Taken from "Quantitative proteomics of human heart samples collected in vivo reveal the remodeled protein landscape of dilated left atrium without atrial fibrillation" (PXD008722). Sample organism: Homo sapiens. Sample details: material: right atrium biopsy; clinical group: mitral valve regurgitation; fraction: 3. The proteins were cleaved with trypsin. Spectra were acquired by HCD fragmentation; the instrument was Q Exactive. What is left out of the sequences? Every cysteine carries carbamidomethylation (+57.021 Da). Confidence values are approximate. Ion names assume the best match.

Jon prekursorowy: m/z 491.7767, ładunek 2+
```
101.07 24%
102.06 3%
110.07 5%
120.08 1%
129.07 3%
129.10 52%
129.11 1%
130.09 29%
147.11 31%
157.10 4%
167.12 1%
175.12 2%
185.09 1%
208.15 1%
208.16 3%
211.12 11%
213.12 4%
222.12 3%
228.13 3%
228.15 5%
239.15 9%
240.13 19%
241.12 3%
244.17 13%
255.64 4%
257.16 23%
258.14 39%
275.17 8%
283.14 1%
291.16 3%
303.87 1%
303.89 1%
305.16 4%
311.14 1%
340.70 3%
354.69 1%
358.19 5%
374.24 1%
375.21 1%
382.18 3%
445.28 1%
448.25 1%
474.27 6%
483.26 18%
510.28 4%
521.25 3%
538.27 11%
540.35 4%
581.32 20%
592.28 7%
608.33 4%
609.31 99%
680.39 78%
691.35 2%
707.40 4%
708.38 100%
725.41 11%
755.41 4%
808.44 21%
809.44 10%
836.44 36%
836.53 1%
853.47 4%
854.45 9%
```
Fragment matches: imm. Q at 101.07; imm. F at 120.08; y1-H2O at 129.10; y1-NH3 at 130.09; y1 at 147.11; b2-NH3 at 211.12; int. VQ at 228.13; b2 at 228.15; y2-H2O at 257.16; y2-NH3 at 258.14; y2 at 275.17; int. FY-CO at 283.14; b5++ at 305.16; int. FY at 311.14; b6++ at 354.69; b3-NH3 at 358.19; y3 at 374.24; b3 at 375.21; int. FYA at 382.18; y4 at 445.28; precursor-NH3++ at 483.26; a4 at 510.28; b4-NH3 at 521.25; b4 at 538.27; a5 at 581.32; b5-NH3 at 592.28; y5 at 608.33; b5 at 609.31; a6 at 680.39; b6-NH3 at 691.35; b6 at 708.38; y6 at 755.41; a7 at 808.44; b7 at 836.44
Sequence: ARFYAVQK
Probability correct: 0.99
Not ruled out: none
Monoisotopic mass: 981.5396 Da
Mass error: -0.8 ppm
Explained intensity: 83%
Protein's organism: Homo sapiens
Order taken from the database: A1-R2